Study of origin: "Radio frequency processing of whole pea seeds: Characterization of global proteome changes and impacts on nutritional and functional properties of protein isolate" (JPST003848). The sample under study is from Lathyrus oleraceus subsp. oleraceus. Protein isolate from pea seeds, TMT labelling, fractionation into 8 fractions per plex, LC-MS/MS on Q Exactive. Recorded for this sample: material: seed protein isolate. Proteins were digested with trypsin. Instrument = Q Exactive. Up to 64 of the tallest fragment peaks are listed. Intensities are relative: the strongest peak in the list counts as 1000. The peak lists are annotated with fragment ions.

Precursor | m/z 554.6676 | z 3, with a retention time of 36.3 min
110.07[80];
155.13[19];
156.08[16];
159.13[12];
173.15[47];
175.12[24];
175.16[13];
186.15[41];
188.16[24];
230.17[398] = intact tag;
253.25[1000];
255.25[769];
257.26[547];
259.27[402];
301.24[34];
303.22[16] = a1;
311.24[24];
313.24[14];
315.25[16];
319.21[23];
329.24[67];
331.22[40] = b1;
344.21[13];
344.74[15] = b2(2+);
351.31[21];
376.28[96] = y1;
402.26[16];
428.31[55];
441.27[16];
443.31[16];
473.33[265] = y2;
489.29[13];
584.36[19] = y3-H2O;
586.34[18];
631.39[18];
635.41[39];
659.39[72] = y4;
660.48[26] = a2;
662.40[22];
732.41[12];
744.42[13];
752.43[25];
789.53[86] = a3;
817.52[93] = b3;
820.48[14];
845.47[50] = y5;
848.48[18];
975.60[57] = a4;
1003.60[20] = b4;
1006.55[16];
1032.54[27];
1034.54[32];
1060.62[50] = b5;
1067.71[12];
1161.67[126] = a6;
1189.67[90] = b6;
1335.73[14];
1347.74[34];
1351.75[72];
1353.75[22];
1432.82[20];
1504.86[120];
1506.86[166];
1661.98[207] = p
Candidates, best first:
- [+229.1629]-TK[+229.1629]EWGEPK[+229.1629] | 99%
Mods: a TMT 6/10/11-plex tag on the N-terminus, a TMT 6/10/11-plex tag on K2 and a TMT 6/10/11-plex tag on K8
Theoretical neutral mass: 1660.9757 Da
Intensity explained: 30%
Bonds covered: 7 of 7
Measured neutral mass: 1660.981 Da
Order not shown by the fragments: none